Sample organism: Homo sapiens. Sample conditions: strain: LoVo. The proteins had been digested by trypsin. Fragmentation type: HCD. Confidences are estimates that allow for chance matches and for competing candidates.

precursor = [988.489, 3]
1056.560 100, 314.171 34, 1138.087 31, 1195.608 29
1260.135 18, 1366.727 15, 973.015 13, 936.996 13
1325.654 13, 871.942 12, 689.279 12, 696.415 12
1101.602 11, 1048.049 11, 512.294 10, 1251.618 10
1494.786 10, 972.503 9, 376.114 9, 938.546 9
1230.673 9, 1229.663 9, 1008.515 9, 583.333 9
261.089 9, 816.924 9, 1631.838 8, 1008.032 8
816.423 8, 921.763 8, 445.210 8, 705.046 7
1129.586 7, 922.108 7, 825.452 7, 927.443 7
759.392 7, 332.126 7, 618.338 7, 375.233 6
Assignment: LAEMEDYPAALQHQHQYLELAHSLR
Reliability: 0.99
Elemental formula: C131H199N37O40S
Monoisotopic mass: 2962.4396 Da
Cleavages seen: 19 of 24
Source protein: Tonsoku-like protein (TONSL, Q96HA7)
Precursor neutral mass: 2962.445 Da
What each peak is:
y3: 375.233
y4: 512.294
y5: 583.333
y6: 696.415
y7: 825.452
y8: 938.546
y9: 1101.602
y10: 1229.663
y11: 1366.727
y12: 1494.786
y13: 1631.838
y13^2: 816.423
y15^2: 936.996
y16^2: 972.503
y17^2: 1008.032
y18^2: 1056.560
y19^2: 1138.087
y20^2: 1195.608
y21^2: 1260.135
y22^2: 1325.654
b3: 314.171
b4: 445.210
b6: 689.279
y14-NH3^2: 871.942
y18-NH3^2: 1048.049
y19-NH3^2: 1129.586
y21-NH3^2: 1251.618
EM internal: 261.089
AEM internal: 332.126
MED internal: 376.114
PAALQH internal: 618.338
y13^2 isotope: 816.924
y10 isotope: 1230.673